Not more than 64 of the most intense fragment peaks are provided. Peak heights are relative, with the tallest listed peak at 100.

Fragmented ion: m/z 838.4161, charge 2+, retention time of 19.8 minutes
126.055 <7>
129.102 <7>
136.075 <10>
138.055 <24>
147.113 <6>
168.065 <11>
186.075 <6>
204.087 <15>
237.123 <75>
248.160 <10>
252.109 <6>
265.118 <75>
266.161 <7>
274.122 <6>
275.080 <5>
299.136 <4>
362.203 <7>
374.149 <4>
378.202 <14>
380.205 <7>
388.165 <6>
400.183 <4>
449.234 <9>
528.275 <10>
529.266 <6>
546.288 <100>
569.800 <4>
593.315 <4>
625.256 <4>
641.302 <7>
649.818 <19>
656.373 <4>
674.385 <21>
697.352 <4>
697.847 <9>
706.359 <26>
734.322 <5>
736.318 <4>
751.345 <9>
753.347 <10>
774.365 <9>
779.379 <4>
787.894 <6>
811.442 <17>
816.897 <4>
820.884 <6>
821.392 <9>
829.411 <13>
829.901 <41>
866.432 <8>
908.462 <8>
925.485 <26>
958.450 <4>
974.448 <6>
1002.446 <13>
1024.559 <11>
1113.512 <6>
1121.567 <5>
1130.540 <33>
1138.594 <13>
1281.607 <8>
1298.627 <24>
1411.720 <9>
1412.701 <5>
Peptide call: TYIC[Carbamidomethyl]NVNHKPSNTK
Chance of being right: 0.99
Runners-up: -
Modifications: carbamidomethylation on C4 | Monoisotopic mass: 1674.8148 Da | Precursor mass error: +1.7 ppm
Labelled peaks: 546.288 [y5]; 237.123 [a2]; 265.118 [b2]; 829.901 [prec-NH3^2]; 1130.540 [b9]; 925.485 [y8]; 706.359 [y12^2]; 1298.627 [y11]; 674.385 [y6]; 649.818 [y11^2]; 811.442 [y7]; 378.202 [b3]; 829.411 [prec-H2O^2]; 1138.594 [y10]; 1002.446 [b8]; 1024.559 [y9]; 248.160 [y2]; 528.275 [y5-H2O]; 136.075 [imm Y]; 449.234 [y4]; 751.345 [b6]; 697.847 [y12-NH3^2]; 1411.720 [y12]; 1281.607 [y11-NH3]; 908.462 [y8-NH3]; 641.302 [y11-NH3^2]; 266.161 [int. HK]; 129.102 [y1-H2O]; 362.203 [y3]; 380.205 [int. NHK]; 388.165 [int. IC[Carbamidomethyl]N]; 787.894 [y13^2]; 1113.512 [b9-NH3]; 252.109 [int. NH]; 529.266 [y5-NH3]; 974.448 [a8]; 147.113 [y1]; 274.122 [int. IC[Carbamidomethyl]]; 1121.567 [y10-NH3]; 275.080 [int. C[Carbamidomethyl]N]; 734.322 [b6-NH3]; 374.149 [int. C[Carbamidomethyl]NV]; 779.379 [y13-NH3^2]; 400.183 [int. PSNT]; 697.352 [y12-H2O^2]; 569.800 [y10^2]; 656.373 [y6-H2O]; 299.136 [int. PSN]

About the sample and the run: Taxonomy: Homo sapiens. Experimental condition: material: serum antibodies; extract: desmoglein affinity-purified (bound) fraction; method: LC-MS/MS, Q Exactive Plus. Fragmentation: HCD.